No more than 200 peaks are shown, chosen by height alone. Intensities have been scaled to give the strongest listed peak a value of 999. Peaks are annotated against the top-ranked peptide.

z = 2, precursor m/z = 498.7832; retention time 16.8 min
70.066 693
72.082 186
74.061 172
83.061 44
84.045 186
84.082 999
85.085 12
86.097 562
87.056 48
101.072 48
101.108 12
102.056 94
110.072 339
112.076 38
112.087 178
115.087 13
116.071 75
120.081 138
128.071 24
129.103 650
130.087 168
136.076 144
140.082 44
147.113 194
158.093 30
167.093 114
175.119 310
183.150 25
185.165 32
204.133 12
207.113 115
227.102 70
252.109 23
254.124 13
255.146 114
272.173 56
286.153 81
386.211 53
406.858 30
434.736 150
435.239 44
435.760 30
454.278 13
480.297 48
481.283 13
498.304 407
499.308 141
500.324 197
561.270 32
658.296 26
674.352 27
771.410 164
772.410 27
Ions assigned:
175.119	y1+ +R
561.270	y6+
674.352	y7+ +L
771.410	y8+ +P
386.211	y8++
434.736	y9++ +P
158.093	y1-NH3+
101.108	a1+
70.066	imm(P)
84.045	imm(Q-NH3)
84.082	imm(K-NH3)
86.097	imm(L/I)
101.072	imm(Q)
112.087	imm(R-NH3)
85.085	imm(K-NH3) isotope
435.239	y9++ isotope
772.410	y8+ isotope
Best hit: KPPLSQGGGR [99%]
Mods: none
Calculated mass: 995.5512 Da
Precursor mass error: +0.6 ppm
Intensity explained: 47%
Bond coverage: 5 of 9
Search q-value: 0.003

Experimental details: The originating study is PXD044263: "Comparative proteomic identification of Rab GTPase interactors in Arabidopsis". Material from Arabidopsis thaliana was analysed. Proteins were cut into peptides with trypsin. Instrument: Q Exactive.